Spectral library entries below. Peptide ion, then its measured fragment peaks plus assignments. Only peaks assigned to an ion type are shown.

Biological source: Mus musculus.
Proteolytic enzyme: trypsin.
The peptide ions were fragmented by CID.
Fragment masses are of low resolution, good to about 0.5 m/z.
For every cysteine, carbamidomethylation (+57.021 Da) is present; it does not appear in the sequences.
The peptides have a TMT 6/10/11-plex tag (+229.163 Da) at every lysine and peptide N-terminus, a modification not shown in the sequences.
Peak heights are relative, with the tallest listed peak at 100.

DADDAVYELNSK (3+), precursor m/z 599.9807
345.75[2] (y4++), 376.25[11] (y1+)
463.20[8] (y2+), 464.26[3] (y2+ 13C)
490.40[11] (b7++), 554.63[13] (b8++)
560.20[7] (y3-NH3+), 561.32[3] (y3-NH3+ 13C)
577.26[13] (y3+), 594.00[100] (precursor-H2O+++)
611.48[21] (b9++), 668.40[3] (b10++)
673.33[3] (y4-NH3+), 690.46[2] (y4+)
712.17[17] (b11++), 717.15[2] (b5+)
816.32[8] (b6+), 817.37[3] (b6+ 13C)
1108.39[3] (b8+)
Reliability: 0.99

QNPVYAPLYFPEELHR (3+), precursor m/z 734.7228
334.78[10] (b4++), 390.77[17] (y6++)
416.27[31] (b5++), 451.76[29] (b6++ or y11-H2O+++)
464.19[8] (y7++), 472.17[18] (b2+)
500.42[35] (b7++), 545.81[12] (y8++)
556.86[26] (b8++), 638.26[26] (b9++)
650.99[100] (y10++), 668.22[33] (b4+)
686.48[23] (y11++), 711.87[7] (b10++)
728.73[8] (precursor-H2O+++), 780.31[84] (y6+)
781.23[16] (y6+ 13C), 831.47[33] (b5+)
902.36[86] (b6+), 903.42[20] (b6+ 13C)
927.36[37] (y7+), 928.38[15] (y7+ 13C)
1014.54[11] (b15++), 1090.48[21] (y8+)
1112.43[13] (b8+), 1300.51[22] (y10+)
1301.57[13] (y10+ 13C)
Reliability: 0.99